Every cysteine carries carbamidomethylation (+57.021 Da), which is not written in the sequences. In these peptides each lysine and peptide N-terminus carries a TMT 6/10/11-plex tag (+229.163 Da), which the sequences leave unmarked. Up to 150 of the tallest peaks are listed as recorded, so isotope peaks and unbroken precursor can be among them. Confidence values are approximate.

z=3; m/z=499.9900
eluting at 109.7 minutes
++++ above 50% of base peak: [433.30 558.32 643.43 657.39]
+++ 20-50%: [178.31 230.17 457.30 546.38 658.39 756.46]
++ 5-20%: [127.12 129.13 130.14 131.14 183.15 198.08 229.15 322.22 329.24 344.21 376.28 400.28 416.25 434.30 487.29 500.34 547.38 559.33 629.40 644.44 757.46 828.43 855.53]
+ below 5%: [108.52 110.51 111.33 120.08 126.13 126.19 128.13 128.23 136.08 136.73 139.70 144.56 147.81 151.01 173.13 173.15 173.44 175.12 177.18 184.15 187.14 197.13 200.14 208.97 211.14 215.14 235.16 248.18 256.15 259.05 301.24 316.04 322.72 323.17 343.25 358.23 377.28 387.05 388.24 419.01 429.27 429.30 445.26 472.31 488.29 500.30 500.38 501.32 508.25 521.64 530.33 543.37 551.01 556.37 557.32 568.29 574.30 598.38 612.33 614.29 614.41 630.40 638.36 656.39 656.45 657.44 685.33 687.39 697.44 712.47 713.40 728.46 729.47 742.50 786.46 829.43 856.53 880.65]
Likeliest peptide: WAAVVVPLGK (prob. 99%)
Modifications: only the fixed ones; Chemical formula: C67[13C]8H122N14[15N]2O15; Monoisotopic mass: 1496.9485 Da; Error: -0.2 ppm; Explained intensity: 73%; Backbone bonds with an ion: 9 of 9; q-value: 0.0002; Order not shown by the fragments: none
Assignments: {"657.39": "b4", "558.32": "b3", "643.43": "y4", "433.30": "y2", "756.46": "b5", "546.38": "y3", "658.39": "b4 M+1", "230.17": "cleaved tag", "644.44": "y4 M+1", "559.33": "b3 M+1", "183.15": "int PL-CO", "757.46": "b5 M+1", "487.29": "b2", "322.22": "y4 2+", "416.25": "b1", "434.30": "y2 M+1", "127.12": "reporter", "629.40": "a4", "376.28": "y1", "130.14": "reporter", "129.13": "reporter", "131.14": "reporter", "547.38": "y3 M+1", "855.53": "b6", "126.13": "reporter", "211.14": "int PL", "530.33": "a3", "322.72": "y4 2+ M+1", "128.13": "reporter", "856.53": "b6 M+1", "630.40": "a4 M+1", "742.50": "y5", "728.46": "a5", "184.15": "int PL-CO M+1", "377.28": "y1 M+1", "729.47": "a5 M+1", "488.29": "b2 M+1", "197.13": "int VP"}

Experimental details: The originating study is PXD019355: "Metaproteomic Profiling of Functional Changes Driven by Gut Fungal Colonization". The origin of the sample is Mus musculus. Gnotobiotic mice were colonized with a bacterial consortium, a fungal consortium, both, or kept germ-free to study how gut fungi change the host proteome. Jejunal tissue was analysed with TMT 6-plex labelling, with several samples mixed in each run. Proteolytic enzyme: trypsin. The fragmentation method was HCD, and the measurements were made on Orbitrap Fusion Lumos.